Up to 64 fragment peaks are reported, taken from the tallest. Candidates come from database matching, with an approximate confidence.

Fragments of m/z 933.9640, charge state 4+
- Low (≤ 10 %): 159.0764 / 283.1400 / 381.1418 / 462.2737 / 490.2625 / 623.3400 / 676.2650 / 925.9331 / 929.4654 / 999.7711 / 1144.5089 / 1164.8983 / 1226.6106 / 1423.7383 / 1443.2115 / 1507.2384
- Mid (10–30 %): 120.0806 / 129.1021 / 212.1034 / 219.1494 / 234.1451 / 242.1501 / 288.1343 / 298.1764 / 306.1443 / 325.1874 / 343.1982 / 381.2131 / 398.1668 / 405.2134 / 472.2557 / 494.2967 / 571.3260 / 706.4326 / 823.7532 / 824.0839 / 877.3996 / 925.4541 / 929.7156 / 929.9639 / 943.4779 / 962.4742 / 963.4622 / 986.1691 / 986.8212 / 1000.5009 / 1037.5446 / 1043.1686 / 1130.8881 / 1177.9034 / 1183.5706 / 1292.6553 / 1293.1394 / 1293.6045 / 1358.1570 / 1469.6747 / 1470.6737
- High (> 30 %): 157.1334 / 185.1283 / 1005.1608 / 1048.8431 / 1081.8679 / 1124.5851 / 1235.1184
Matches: {"ALGTFVMGAGLMDPNKMNSSSSLNGKSTAEIEIFSK": "very high, 99%"}
Theoretical neutral mass: 3731.8209 Da | Error: +1.6 ppm | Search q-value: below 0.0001 | From protein: Verru_Chthon cassette protein A (Amuc_0172, B2ULX2) | Position in protein: 672-707 | Neutral mass: 3731.827 Da | Residues the ladder does not order: A1-L2, M12-D13, P14-L23, N24-K26, T28-I31, S35-K36
Marked peaks: 234.1451 (y2), 381.2131 (y3), 494.2967 (y4), 623.3400 (y5), 1037.5446 (y9), 1124.5851 (y10), 1423.7383 (y13), 1235.1184 (y23(2+)), 823.7532 (y23(3+)), 1358.1570 (y25(2+)), 943.4779 (y26(3+)), 1443.2115 (y27(2+)), 962.4742 (y27(3+)), 986.1691 (y28(3+)), 1507.2384 (y29(2+)), 1005.1608 (y29(3+)), 1048.8431 (y30(3+)), 1081.8679 (y31(3+)), 1130.8881 (y32(3+)), 1183.5706 (y34(3+)), 185.1283 (b2), 242.1501 (b3), 343.1982 (b4), 490.2625 (b5), 129.1021 (y1-18), 1226.6106 (y23-17(2+)), 325.1874 (b4-18), 472.2557 (b5-18), 571.3260 (b6-18), 157.1334 (a2), 462.2737 (a5), 929.4654 (precursor-18(4+)), 929.7156 (precursor-17(4+)), 159.0764 (internal-GT), 288.1343 (internal-GTF-18), 306.1443 (internal-GTF), 405.2134 (internal-GTFV), 120.0806 (imm F), 824.0839 (y23(3+) iso1), 929.9639 (precursor-17(4+) iso1)
Further peaks fit a co-eluting peptide: NPADPDLEETMFQFGR, charge 2, m/z 933.92; its peaks: 212.1034 (b2), 283.1400 (b3), 398.1668 (b4), 1144.5089 (y9), 1469.6747 (y12)

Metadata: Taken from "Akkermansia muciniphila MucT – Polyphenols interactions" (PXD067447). Source organism: Akkermansia muciniphila ATCC BAA-835. Conditions of this sample: strain: MucT (ATCC BAA-835); material: cells; medium: basal medium; treatment: vehicle control; time: 21 h. The digest was prepared with trypsin. Fragmentation by HCD; spectra measured on Orbitrap Exploris 480.